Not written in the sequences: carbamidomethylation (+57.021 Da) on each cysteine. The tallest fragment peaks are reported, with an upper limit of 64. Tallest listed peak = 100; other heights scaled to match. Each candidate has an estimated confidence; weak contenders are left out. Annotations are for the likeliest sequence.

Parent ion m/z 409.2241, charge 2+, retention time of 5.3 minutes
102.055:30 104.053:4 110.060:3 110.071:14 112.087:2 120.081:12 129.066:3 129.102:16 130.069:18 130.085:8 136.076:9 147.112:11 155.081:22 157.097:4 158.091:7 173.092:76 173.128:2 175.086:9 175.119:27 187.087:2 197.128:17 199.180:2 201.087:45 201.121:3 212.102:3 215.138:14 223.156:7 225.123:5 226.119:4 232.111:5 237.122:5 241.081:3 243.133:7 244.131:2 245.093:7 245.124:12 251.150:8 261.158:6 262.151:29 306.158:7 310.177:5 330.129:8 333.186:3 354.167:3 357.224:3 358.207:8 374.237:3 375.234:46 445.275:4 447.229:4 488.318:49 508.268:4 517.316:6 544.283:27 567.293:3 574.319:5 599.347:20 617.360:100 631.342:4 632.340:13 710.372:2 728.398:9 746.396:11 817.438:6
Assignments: {"175.119": "y1 +R", "262.151": "y2 +S", "375.234": "y3 +L", "488.318": "y4 +I", "617.360": "y5 +E", "201.087": "b2 +AE", "330.129": "b3 +E", "158.091": "y1-17", "245.124": "y2-17", "357.224": "y3-18", "358.207": "y3-17", "599.347": "y5-18", "728.398": "y6-18", "173.092": "a2", "817.438": "p", "173.128": "internal LS-28", "201.121": "internal LS", "215.138": "internal EI-28", "225.123": "internal EI-18", "243.133": "internal EI", "102.055": "Imm-E", "112.087": "Imm-R-17"}
Best hit: AEEILSR, 80%; alternatively AEELLSR, 20%
Neutral mass: 816.434 Da

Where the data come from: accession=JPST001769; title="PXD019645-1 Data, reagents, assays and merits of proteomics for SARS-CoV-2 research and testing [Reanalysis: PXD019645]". Cell line proteomes, likely fractionated for deep coverage and in part stable isotope labelled; LC-MS/MS on Orbitrap Fusion Lumos; reprocessed with MaxQuant. Peptides were produced with trypsin as the protease. The instrument was Orbitrap Fusion Lumos.